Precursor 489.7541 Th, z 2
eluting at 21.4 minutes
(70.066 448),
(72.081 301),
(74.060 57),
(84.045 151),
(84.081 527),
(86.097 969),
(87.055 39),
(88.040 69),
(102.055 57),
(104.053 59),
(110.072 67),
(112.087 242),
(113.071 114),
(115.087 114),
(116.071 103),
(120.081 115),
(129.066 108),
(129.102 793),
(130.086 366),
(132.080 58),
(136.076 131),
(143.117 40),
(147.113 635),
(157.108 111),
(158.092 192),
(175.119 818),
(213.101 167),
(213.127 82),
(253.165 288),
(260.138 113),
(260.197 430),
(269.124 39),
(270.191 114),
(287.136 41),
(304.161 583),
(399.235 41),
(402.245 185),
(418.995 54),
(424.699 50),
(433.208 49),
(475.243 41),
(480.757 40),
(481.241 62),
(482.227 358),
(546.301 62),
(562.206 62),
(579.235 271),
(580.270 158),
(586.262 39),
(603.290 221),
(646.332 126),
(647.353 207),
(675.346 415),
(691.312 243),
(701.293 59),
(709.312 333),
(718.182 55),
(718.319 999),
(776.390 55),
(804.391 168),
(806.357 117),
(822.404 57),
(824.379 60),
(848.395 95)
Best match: LREFEER (99%)
Modifications: none; Calculated monoisotopic mass: 977.4930 Da; Precursor error: +0.6 ppm; Matched intensity: 43%; Cleavages seen: 5 of 6; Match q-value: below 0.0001; Source protein: Arb2 domain-containing protein (DPMN_110019, A0A9D4KBD3); Residues: 257-263; Species: Dreissena polymorpha; Precursor neutral mass: 977.494 Da; Order taken from the database: L1-R2
Peaks accounted for: 84.045 [immonium E-H2O], 86.097 [immonium L/I], 102.055 [immonium E], 112.087 [immonium R-NH3], 120.081 [immonium F], 157.108 [y1-H2O], 158.092 [y1-NH3], 175.119 [y1], 253.165 [b2-NH3], 270.191 [b2], 287.136 [y2-NH3], 304.161 [y2], 399.235 [b3], 424.699 [y6-NH3^2], 433.208 [y3], 480.757 [precursor-H2O^2], 481.241 [precursor-NH3^2], 546.301 [b4], 580.270 [y4], 647.353 [a5], 675.346 [b5], 691.312 [y5-H2O], 709.312 [y5], 776.390 [a6], 804.391 [b6], 848.395 [y6-NH3]

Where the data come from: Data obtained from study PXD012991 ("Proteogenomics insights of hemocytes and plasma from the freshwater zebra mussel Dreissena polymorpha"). The sample was sourced from Dreissena polymorpha. The peptides come from proteins digested with trypsin. Note that the instrument was Q Exactive.